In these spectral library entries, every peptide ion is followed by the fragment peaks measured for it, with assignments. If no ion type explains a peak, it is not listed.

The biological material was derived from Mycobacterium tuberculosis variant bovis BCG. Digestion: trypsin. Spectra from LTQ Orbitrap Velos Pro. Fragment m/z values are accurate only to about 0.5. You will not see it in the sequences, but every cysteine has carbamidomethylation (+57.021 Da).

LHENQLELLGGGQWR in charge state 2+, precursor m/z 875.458
251.09|59 = b(2)
361.23|40 = y(2)
380.15|105 = b(3)
546.28|77 = y(4)
603.29|240 = y(5)
622.30|160 = b(5)
660.31|999 = y(6)
661.33|296 = y(6)+i
718.43|64 = b(6)-NH3
735.38|217 = b(6)
736.46|84 = b(6)+i
773.43|419 = y(7)
774.44|201 = y(7)+i
810.08|75 = y(14)-H2O²⁺
819.12|452 = y(14)²⁺
847.38|70 = b(7)-NH3
864.40|297 = b(7)
865.40|106 = b(7)+i
866.68|264 = prec-H2O²⁺
886.47|314 = y(8)
887.49|180 = y(8)+i
960.46|74 = b(8)-NH3
977.49|367 = b(8)
978.50|167 = b(8)+i
1015.52|388 = y(9)
1016.51|238 = y(9)+i
1073.46|64 = b(9)-NH3
1090.53|616 = b(9)
1091.54|337 = b(9)+i
1128.61|233 = y(10)
1147.65|166 = b(10)
1148.61|96 = b(10)+i
1204.63|56 = b(11)
1239.70|49 = y(11)-NH3
1256.64|93 = y(11)
1257.71|71 = y(11)+i
1370.80|252 = y(12)
1389.77|58 = b(13)
1390.69|52 = b(13)+i
1482.72|79 = y(13)-NH3
1483.78|52 = y(13)-NH3+i
1499.75|408 = y(13)
1500.72|260 = y(13)+i
1575.70|54 = b(14)
1576.74|55 = b(14)+i
ID confidence: 99%

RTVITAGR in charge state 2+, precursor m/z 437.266
157.13|87 = y(1)-H2O
158.02|142 = y(1)-NH3
175.04|159 = y(1)
215.05|70 = y(2)-NH3
357.27|46 = b(3)
387.23|60 = y(4)-NH3
404.19|155 = y(4)
428.09|999 = prec-H2O²⁺
470.28|112 = b(4)
471.36|40 = b(4)+i
517.29|119 = y(5)
518.31|37 = y(5)+i
553.37|47 = b(5)-H2O
571.24|143 = b(5)
572.39|30 = b(5)+i
598.41|40 = y(6)-H2O
616.36|223 = y(6)
617.37|50 = y(6)+i
642.34|195 = b(6)
643.49|63 = b(6)+i
682.44|36 = b(7)-NH3
699.41|369 = b(7)
717.42|500 = y(7)
718.38|156 = y(7)+i
ID confidence: 99%